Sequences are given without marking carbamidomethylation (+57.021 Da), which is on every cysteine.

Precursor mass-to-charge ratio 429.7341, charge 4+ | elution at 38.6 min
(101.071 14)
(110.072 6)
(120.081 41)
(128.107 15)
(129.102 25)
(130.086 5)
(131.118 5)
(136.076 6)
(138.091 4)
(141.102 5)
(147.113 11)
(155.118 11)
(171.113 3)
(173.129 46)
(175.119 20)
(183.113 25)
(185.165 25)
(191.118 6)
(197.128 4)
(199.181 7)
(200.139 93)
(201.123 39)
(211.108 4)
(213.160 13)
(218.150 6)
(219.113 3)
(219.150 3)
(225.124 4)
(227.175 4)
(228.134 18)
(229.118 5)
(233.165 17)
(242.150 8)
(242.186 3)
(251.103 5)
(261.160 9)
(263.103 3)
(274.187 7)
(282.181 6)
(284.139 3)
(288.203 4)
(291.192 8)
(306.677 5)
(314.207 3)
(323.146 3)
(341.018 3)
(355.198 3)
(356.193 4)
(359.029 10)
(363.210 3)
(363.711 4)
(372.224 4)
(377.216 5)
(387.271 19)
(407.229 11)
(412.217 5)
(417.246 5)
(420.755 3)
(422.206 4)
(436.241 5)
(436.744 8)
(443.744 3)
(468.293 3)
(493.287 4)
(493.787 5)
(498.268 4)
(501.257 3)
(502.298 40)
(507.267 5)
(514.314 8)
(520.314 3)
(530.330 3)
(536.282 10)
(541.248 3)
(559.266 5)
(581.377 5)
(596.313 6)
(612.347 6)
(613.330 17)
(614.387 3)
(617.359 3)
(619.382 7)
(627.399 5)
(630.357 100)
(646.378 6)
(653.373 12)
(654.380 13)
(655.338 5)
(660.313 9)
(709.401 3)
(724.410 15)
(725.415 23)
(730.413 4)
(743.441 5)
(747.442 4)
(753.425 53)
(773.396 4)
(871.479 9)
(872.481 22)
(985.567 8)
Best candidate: LKPTQFDLLTHM[Oxidation]QK
Posterior probability: 90%
PTMs: oxidation on M12
Elemental formula: C77H126N20O22S
Matched intensity: 13%
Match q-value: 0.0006
Source protein: Integrin alpha-X (Itgax, Q9QXH4)
Protein positions: 1012-1025
Precursor neutral mass: 1714.907 Da
Fragment matches:
  120.08 F immonium
  129.10 y1-H2O
  101.07 Q immonium
  147.11 y1
  660.31 y5
  596.31 y5-CH4SO
  110.07 H immonium
  130.09 y1-NH3
  559.27 y4
  138.09 y2++
  422.21 y3
  773.40 y6
  443.74 y7++
  709.40 y6-CH4SO
  242.19 b2
  501.26 y8++
Probably co-isolated: NLQDLVR/2 at m/z 429.25, with y1 175.12, b2 228.13, y2 274.19, b3 356.19, y3 387.27, y4 502.30, y5 630.36, y6 743.44

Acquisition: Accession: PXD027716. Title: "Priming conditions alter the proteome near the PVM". Sample origin: Mus musculus. Sample conditions: strain: T. gondii ME49 expressing GFP and luciferase; material: bone marrow-derived dendritic cells; treatment: Toxoplasma gondii infection; time: 2 h post-infection. Proteolytic enzyme: trypsin. Spectra were acquired by HCD fragmentation; the instrument was Q Exactive HF.